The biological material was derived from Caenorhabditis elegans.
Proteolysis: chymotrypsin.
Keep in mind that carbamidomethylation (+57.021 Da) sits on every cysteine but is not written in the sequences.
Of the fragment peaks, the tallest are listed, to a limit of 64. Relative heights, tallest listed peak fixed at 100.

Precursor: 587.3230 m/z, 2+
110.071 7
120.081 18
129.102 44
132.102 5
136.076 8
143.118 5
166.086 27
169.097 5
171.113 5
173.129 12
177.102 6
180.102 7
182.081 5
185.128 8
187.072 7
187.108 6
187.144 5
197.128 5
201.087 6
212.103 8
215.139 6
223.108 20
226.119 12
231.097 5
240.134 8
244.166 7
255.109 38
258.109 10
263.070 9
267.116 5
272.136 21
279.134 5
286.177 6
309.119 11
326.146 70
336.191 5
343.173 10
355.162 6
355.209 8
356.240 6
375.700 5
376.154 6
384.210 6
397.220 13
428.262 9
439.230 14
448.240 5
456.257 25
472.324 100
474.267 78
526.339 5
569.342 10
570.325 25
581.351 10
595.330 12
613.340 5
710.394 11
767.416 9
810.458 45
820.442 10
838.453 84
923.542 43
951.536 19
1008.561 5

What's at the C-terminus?
Phenylalanine (F).

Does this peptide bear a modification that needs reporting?
No reportable modification.

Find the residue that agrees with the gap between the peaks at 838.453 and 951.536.
Measured gap 113.083 versus residue mass 113.084: a match to leucine or isoleucine (L/I).

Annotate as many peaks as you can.
166.086 (y1) | 223.108 (y2) | 336.191 (y3) | 356.240 (b3) | 581.351 (b5) | 710.394 (b6) | 767.416 (b7) | 384.210 (b7++) | 838.453 (b8) | 951.536 (b9) | 1008.561 (b10) | 375.700 (b7-NH3++) | 820.442 (b8-H2O) | 810.458 (a8) | 923.542 (a9) | 258.109 (internal EGA) | 355.162 (internal PQE) | 120.081 (Imm-F)

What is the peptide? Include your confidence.
1) RKAPQEGAIGF 0.99

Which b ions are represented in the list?
b3, b5, b6, b7, b8, b9 and b10.

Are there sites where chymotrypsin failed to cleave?
Missed cleavages: none.